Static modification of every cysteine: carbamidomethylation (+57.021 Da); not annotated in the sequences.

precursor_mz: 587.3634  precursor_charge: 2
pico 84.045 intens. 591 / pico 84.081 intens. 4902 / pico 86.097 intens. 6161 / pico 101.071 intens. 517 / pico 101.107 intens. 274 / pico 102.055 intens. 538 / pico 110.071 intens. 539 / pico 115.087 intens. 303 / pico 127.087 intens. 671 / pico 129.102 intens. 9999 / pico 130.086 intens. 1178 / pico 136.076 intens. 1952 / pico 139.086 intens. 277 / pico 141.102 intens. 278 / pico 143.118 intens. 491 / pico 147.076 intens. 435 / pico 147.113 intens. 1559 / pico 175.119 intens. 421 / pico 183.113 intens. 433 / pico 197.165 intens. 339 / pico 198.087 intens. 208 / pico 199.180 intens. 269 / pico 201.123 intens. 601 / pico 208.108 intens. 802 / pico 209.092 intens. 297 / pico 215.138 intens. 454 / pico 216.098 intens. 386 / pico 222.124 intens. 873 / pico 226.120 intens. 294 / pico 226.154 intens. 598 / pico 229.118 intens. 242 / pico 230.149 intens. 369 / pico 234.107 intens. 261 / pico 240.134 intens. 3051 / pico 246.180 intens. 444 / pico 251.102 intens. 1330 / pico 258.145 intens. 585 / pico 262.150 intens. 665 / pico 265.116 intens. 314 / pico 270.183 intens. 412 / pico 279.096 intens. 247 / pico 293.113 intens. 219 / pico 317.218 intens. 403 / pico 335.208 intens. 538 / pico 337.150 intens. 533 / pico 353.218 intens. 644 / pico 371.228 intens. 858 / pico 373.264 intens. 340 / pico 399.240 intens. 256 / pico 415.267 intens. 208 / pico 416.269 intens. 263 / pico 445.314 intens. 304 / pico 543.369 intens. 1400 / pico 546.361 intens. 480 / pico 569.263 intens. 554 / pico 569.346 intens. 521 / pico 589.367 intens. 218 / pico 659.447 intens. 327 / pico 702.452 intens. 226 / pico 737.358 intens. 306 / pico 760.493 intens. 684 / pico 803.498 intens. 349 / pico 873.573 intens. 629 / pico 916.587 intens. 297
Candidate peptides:
* EKLTLTK[Carbamyl]AVK, probability 75%
* something else, probability 25%
Observed mass: 1172.712 Da
Fragment assignments: imm. E-H2O at 84.045 | imm. K-NH3 at 84.081 | imm. L/I at 86.097 | imm. K at 101.107 | a(1) at 102.055 | y(1)-H2O at 129.102 | y(1)-NH3 at 130.086 | y(1) at 147.113 | a(2) at 230.149 | b(2)-H2O at 240.134 | y(2) at 246.180 | b(2) at 258.145 | y(3) at 317.218 | b(3)-H2O at 353.218 | b(3) at 371.228 | y(5) at 589.367 | y(6) at 702.452 | y(7) at 803.498 | y(8) at 916.587

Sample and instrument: Digested with trypsin. Fragmentation mode: HCD.